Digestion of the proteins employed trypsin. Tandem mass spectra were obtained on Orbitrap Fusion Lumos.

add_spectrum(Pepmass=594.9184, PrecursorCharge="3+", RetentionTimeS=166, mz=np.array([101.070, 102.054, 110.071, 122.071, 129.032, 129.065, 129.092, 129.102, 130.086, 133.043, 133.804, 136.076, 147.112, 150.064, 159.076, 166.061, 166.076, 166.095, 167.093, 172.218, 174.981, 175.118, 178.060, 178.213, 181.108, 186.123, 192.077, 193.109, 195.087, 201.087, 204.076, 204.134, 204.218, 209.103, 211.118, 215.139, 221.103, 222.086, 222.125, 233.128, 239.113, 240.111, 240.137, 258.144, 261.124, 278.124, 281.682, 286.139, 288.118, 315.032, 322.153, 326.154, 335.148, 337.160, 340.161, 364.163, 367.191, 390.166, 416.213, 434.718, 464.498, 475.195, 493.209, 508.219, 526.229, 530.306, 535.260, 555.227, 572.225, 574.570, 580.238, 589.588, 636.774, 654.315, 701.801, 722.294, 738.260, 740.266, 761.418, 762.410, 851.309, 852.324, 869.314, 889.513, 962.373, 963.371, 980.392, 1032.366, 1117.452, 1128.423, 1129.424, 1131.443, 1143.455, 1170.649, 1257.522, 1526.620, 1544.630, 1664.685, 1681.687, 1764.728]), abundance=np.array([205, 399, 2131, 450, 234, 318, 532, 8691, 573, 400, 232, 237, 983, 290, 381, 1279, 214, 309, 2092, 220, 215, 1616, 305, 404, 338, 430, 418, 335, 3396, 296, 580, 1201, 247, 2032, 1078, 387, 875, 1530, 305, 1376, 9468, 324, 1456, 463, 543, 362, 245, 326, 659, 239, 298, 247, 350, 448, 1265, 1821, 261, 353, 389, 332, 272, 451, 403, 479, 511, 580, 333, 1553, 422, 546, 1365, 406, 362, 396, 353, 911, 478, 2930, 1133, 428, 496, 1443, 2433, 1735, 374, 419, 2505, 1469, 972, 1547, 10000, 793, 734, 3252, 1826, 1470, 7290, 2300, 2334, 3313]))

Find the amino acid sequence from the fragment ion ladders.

Charge 3+ and m/z 594.9184 put the neutral mass of the precursor at 1781.733 Da.

y series, read from the C-terminus, beginning at water plus a proton (19.018):
y1 147.112: +128.094 = K
y2 204.134: +57.022 = G
y3 364.163: +160.029 = C(+57.02)
y4 493.209: +129.046 = E
y5 580.238: +87.029 = S
y6 740.266: +160.028 = C(+57.02)
y7 869.314: +129.048 = E
y8 1032.366: +163.052 = Y
y9 1129.424: +97.058 = P
y10 1257.522: +128.098 = K
y 1544.630: +287.108 = a gap that may be T + W (this step gives no order)
y 1681.687: +137.057 = H
From: last y ion; to: whole peptide (MH+); difference: 101.05 = T

From the N-terminus, the b series, with one proton (1.007) as its origin:
b2 239.113: +238.106 = a gap that may be H + T (this step gives no order)
b3 340.161: +101.048 = T
b 526.229: +186.068 = a gap that may be W, or A + D, or E + G (this step gives no order)
b 654.315: +128.086 = K

Reading, N- to C-terminus: THT[gap 186.068]KPYEC(cam)SEC(cam)GK (unresolved stretches are given as masses).

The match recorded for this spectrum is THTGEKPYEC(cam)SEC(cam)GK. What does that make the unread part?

186.068 Da is GE, whose residues add up to 186.064.
Its calculated mass is 1781.735 Da, and the precursor gives 1781.733.

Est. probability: 0.99
Annotation:
ion	m/z
imm(E)	102.05
imm(H)	110.07
y1-H2O	129.10
y1-NH3	130.09
imm(C(cam))	133.04
imm(Y)	136.08
y1	147.11
int TG	159.08
y2-H2O	186.12
y2	204.13
a2	211.12
b2-H2O	221.10
int PY-CO	233.13
b2	239.11
int EK	258.14
int PY	261.12
int TGE	288.12
b3-H2O	322.15
b3	340.16
y3	364.16
int PYE	390.17
int TGEK	416.21
y4-H2O	475.20
y4	493.21
b5-H2O	508.22
b5	526.23
y5	580.24
b11-H2O++	636.77
b6	654.32
y12++	722.29
y6	740.27
y7-H2O	851.31
y7	869.31
y8	1032.37
y9	1129.42
y10	1257.52
y13-H2O	1526.62
y13	1544.63
y14	1681.69